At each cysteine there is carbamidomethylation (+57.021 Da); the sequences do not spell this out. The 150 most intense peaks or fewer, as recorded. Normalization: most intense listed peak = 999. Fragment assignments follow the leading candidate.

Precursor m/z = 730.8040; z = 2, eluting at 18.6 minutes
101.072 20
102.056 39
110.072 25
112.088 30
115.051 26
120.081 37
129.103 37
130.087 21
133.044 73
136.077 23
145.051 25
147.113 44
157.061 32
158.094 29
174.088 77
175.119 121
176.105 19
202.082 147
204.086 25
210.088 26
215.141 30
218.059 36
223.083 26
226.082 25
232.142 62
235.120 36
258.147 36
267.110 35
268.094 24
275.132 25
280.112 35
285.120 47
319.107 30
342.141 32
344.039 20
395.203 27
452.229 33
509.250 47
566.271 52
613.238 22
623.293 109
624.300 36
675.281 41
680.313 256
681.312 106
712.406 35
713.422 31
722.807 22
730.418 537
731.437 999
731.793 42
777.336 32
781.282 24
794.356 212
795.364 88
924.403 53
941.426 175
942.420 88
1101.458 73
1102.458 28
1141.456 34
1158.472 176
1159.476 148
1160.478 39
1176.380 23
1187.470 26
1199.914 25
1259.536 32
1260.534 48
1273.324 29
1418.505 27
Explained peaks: 175.119 [y1], 232.142 [y2], 395.203 [y3], 452.229 [y4], 509.250 [y5], 566.271 [y6], 623.293 [y7], 680.313 [y8], 794.356 [y9], 941.426 [y10], 1101.458 [y11], 1158.472 [y12], 1259.536 [y13], 202.082 [b2], 781.282 [b7], 158.094 [y1-NH3], 777.336 [y9-NH3], 924.403 [y10-NH3], 1141.456 [y12-NH3], 285.120 [b3-H2O], 342.141 [b4-H2O], 174.088 [a2], 275.132 [a3], 115.051 [internal-GG], 218.059 [internal-GC], 319.107 [internal-TGC], 112.088 [Imm-R-NH3], 120.081 [Imm-F], 133.044 [Imm-C(cam)], 136.077 [Imm-Y], 624.300 [y7 M+1], 681.312 [y8 M+1], 795.364 [y9 M+1], 1102.458 [y11 M+1], 1159.476 [y12 M+1], 1160.478 [y12 M+2], 1260.534 [y13 M+1]
Candidate peptides:
- NSTGCFNGGGGGYGR [confident]
Modifications: only the fixed ones
Chemical formula: C58H85N21O22S
Theoretical neutral mass: 1459.5899 Da
Precursor mass error: +2.4 ppm
Residues the ladder does not order: N1-S2

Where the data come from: Peptides were produced with trypsin as the protease. The fragments were produced by HCD.